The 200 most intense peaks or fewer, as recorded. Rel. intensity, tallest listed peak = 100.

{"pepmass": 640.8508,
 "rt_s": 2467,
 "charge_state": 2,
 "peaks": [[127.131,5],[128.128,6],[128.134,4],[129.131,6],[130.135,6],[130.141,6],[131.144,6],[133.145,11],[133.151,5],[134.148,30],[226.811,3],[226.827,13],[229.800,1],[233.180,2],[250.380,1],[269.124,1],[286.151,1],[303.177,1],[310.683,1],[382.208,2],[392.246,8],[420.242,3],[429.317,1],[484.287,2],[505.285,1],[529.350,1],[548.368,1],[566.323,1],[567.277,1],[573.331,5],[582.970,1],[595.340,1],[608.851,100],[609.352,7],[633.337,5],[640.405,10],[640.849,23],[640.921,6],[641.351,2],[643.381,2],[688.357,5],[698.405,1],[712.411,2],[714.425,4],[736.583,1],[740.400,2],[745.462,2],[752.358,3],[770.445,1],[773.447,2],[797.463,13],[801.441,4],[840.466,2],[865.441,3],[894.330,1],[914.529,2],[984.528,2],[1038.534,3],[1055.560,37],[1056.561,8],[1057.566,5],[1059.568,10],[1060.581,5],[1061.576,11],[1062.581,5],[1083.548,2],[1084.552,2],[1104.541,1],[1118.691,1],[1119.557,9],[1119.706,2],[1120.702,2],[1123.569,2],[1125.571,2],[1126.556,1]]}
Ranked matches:
#1 (tmtpro)-DM(ox)ANIIQR | 0.90
Chemical formula: C47[13C]7H94N14[15N]2O17S
Precursor mass error: -0.7 ppm
Share of listed intensity explained: 59%
Backbone bonds with an ion: 6 of 7
Observed mass: 1279.687 Da
Peaks accounted for: parent-CH4SO++ at 608.851 | reporter at 134.148 | parent++ at 640.849 | y7-CH4SO+ at 797.463 | reporter at 133.145 | a1+ at 392.246 | parent-CH4SO++ 13C at 609.352 | reporter at 130.135 | reporter at 130.141 | reporter at 131.144 | reporter at 129.131 | reporter at 128.128 | reporter at 133.151 | b4-CH4SO+ at 688.357 | reporter at 127.131 | b5-CH4SO+ at 801.441 | reporter at 128.134 | y6+ at 714.425 | b1+ at 420.242 | b5+ at 865.441 | b4+ at 752.358 | parent++ 13C at 641.351 | b6-CH4SO+ at 914.529 | y5+ at 643.381 | y2-NH3+ at 286.151 | y4+ at 529.350 | y2+ at 303.177 | b2+ at 567.277

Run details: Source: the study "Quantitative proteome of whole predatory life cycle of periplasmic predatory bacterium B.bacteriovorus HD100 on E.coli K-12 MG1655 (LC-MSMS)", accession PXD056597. Organism: Bdellovibrio bacteriovorus HD100. Recorded for this sample: strain: HD100 and K-12 MG1655; material: cell pellet; genotype: wild type; medium: Ca/HEPES buffer. The proteins were cleaved with trypsin. Analysis was carried out on Orbitrap Fusion Lumos.